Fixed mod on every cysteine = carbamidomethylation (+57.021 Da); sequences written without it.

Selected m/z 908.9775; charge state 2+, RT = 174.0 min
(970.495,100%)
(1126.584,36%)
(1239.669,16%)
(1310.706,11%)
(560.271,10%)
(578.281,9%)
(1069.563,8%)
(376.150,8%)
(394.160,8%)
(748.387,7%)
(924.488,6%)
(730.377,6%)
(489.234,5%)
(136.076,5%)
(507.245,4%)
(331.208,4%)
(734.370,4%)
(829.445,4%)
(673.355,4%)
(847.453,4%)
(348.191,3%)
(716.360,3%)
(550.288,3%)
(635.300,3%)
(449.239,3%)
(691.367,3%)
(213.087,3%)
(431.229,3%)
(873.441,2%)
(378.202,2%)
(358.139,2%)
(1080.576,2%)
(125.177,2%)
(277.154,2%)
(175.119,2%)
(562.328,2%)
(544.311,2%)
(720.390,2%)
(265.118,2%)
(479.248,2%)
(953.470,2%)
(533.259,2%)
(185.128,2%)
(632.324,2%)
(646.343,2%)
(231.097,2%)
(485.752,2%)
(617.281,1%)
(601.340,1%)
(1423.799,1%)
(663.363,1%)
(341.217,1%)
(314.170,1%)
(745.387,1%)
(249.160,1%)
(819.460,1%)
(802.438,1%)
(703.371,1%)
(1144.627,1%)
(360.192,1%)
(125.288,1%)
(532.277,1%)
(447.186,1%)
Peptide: ETYLALGVPGAS[Formyl]VAEGVR
Est. probability: 0.85
Lower-ranked matches: something unlisted, 0.15
Modifications: formylation on S12 | Elemental formula: C80H129N21O27 | Calculated monoisotopic mass: 1815.9367 Da | Cleavages seen: 11 of 17 | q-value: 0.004 | Precursor neutral mass: 1815.940 Da
Fragment matches:
(970.495,100%) = y10
(1126.584,36%) = y12
(1239.669,16%) = y13
(1310.706,11%) = y14
(560.271,10%) = b5-H2O
(578.281,9%) = b5
(1069.563,8%) = y11
(376.150,8%) = b3-H2O
(394.160,8%) = b3
(748.387,7%) = b7
(924.488,6%) = ?
(730.377,6%) = b7-H2O
(489.234,5%) = b4-H2O
(136.076,5%) = immonium Y
(507.245,4%) = b4
(331.208,4%) = y3
(734.370,4%) = ?
(829.445,4%) = b8-H2O
(673.355,4%) = b6-H2O
(847.453,4%) = b8
(348.191,3%) = internal-YLA
(716.360,3%) = ?
(550.288,3%) = a5
(635.300,3%) = ?
(449.239,3%) = internal-TYLA
(691.367,3%) = b6
(213.087,3%) = b2-H2O
(431.229,3%) = ?
(873.441,2%) = y9
(378.202,2%) = internal-TYL
(358.139,2%) = ?
(1080.576,2%) = ?
(125.177,2%) = ?
(277.154,2%) = internal-YL
(175.119,2%) = y1
(562.328,2%) = ?
(544.311,2%) = ?
(720.390,2%) = a7
(265.118,2%) = internal-TY
(479.248,2%) = a4
(953.470,2%) = y10-NH3
(533.259,2%) = ?
(185.128,2%) = internal-LA
(632.324,2%) = ?
(646.343,2%) = ?
(231.097,2%) = b2
(485.752,2%) = y10²⁺
(617.281,1%) = ?
(601.340,1%) = ?
(1423.799,1%) = y15
(663.363,1%) = ?
(341.217,1%) = internal-ALGV
(314.170,1%) = ?
(745.387,1%) = y7
(249.160,1%) = internal-YL-CO
(819.460,1%) = a8
(802.438,1%) = ?
(703.371,1%) = ?
(1144.627,1%) = ?
(360.192,1%) = internal-TYL-H2O
(125.288,1%) = ?
(532.277,1%) = ?
(447.186,1%) = ?

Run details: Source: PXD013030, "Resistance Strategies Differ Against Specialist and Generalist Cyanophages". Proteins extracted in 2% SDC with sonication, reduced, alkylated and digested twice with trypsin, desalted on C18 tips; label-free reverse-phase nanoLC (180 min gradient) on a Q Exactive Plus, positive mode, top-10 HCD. Proteolysis was carried out with trypsin. Precursors were fragmented using HCD.